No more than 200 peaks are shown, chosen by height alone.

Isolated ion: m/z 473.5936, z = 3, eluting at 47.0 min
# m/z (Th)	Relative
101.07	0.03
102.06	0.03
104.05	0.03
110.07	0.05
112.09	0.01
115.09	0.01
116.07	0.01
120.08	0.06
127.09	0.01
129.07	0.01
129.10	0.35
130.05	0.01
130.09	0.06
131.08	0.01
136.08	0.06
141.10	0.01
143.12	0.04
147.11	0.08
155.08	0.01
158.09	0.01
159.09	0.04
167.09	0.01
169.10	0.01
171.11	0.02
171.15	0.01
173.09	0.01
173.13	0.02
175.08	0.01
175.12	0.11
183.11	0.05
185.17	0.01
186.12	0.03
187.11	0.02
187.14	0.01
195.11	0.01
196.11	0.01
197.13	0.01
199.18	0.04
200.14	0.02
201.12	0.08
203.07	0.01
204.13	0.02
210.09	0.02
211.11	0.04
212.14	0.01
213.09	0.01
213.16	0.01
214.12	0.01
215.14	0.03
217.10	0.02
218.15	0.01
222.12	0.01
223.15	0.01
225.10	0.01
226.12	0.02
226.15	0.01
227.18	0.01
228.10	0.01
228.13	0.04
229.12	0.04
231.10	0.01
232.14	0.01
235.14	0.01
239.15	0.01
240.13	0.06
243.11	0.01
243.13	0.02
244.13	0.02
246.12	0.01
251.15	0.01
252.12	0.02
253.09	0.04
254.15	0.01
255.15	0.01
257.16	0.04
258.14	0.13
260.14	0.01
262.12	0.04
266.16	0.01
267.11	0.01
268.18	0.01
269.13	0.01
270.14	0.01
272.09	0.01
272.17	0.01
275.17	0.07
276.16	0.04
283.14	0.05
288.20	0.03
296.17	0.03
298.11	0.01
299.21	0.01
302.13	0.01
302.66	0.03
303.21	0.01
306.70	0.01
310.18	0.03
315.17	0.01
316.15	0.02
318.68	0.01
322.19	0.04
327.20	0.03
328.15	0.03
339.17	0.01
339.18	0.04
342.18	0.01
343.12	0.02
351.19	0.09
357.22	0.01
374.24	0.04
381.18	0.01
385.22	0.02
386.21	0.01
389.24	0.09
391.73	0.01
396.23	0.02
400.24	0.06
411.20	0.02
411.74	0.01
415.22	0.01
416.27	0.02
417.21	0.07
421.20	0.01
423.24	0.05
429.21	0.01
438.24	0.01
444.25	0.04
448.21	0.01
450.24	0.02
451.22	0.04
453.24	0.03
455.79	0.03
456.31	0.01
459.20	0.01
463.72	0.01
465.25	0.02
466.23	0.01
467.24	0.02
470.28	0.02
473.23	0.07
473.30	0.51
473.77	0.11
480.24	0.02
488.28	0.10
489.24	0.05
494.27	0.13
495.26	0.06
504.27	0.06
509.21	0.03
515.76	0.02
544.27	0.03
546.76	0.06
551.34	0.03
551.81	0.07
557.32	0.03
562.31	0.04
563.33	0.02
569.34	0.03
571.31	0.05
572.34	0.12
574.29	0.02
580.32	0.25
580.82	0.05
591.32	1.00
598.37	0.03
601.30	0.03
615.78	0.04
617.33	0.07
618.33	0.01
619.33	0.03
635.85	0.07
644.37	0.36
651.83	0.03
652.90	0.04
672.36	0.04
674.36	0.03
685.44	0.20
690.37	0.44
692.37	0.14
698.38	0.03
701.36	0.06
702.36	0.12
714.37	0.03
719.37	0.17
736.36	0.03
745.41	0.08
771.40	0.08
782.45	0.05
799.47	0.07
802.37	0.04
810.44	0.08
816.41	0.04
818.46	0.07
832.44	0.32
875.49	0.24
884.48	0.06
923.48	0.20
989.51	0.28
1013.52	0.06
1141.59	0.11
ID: MKGLNGKVSDLEK
P(correct): 0.99
Alternatives: none in contention
PTMs: none | Formula: C60H107N17O20S | Matched intensity: 29% | Bond coverage: 11 of 12 | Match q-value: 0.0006 | From protein: Spectrin alpha chain, non-erythrocytic 1 (Sptan1, P16546) | Protein's organism: Mus musculus | Residues whose order the peaks leave open: V8-S9
Assignments:
y1: 147.11
y2: 276.16
y3: 389.24
y4: 504.27
y6: 690.37
y7: 818.46
y8: 875.49
y8(2+): 438.24
y9: 989.51
y9(2+): 495.26
y10(2+): 551.81
y11(2+): 580.32
y12(2+): 644.37
b2: 260.14
b6: 601.30
y1-18: 129.10
y1-17: 130.09
y2-18: 258.14
y6-18: 672.36
y11-18(2+): 571.31
y12-17(2+): 635.85
b2-17: 243.11
b10-17: 1013.52
internal KGL: 299.21
internal VSD: 302.13
internal SDL: 316.15
internal GLNG: 342.18
internal VSDL: 415.22
imm E: 102.06
imm M: 104.05
y11(2+) iso1: 580.82

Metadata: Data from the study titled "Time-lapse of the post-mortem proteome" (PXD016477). The sample comes from Mus musculus. Proteins were digested with trypsin. Spectrometer: Q Exactive.